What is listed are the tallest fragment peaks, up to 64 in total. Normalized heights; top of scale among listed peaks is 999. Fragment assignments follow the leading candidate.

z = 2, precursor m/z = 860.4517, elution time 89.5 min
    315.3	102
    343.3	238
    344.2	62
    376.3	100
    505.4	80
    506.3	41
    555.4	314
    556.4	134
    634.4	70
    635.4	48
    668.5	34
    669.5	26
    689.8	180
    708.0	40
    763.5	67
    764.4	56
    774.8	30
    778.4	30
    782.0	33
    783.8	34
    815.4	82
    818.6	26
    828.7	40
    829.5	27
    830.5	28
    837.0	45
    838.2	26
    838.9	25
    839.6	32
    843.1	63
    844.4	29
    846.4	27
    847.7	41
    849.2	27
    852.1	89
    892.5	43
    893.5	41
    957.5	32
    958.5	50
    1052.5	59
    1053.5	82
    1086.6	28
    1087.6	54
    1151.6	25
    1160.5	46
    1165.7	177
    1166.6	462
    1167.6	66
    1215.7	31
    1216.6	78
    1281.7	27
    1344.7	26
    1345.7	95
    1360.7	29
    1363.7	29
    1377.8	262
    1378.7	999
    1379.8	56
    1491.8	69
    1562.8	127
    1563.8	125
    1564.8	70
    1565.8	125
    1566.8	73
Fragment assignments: 555.4 -> b3; 1377.8 -> y9; 343.3 -> b1; 689.8 -> y9 2+; 1165.7 -> y7; 556.4 -> b3 iso1; 315.3 -> a1; 376.3 -> y1; 505.4 -> y2; 634.4 -> y3; 763.5 -> y4; 1052.5 -> y6; 892.5 -> y5; 668.5 -> b4; 957.5 -> b6; 1215.7 -> b8; 1360.7 -> y9-NH3; 1086.6 -> b7; 1344.7 -> b9
Best candidate: [TMT6plex]-LPDLC[Carbamidomethyl]EEEEK[TMT6plex]
Reliability: high
Mods: a TMT 6/10/11-plex tag on the N-terminus, carbamidomethylation on C5 and a TMT 6/10/11-plex tag on K10
Formula: C68[13C]8H124N14[15N]2O26S
Monoisotopic mass: 1718.8802 Da
Precursor error: +5.0 ppm
Matched intensity: 35%
Bonds covered: 8 of 9
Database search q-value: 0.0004
Protein match: Zinc finger C4H2 domain-containing protein (ZC4H2, Q9NQZ6)
Residues: 120-129
Measured neutral mass: 1718.889 Da
Order not shown by the fragments: P2-D3

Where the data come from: Taxon: Homo sapiens. Conditions of this sample: run type: fraction series; strain: Jurkat; material: cells; health: T-cell acute lymphoblastic leukemia cell line; time: 4 hours; tmt channels: vehicle (DMSO) x3, ALV1 1 µM, ALV2 1 µM; fraction: 8. Proteins were subjected to digestion with trypsin. Setup: Orbitrap Fusion Lumos, CID. Expect fragment mass errors of up to 0.5 m/z.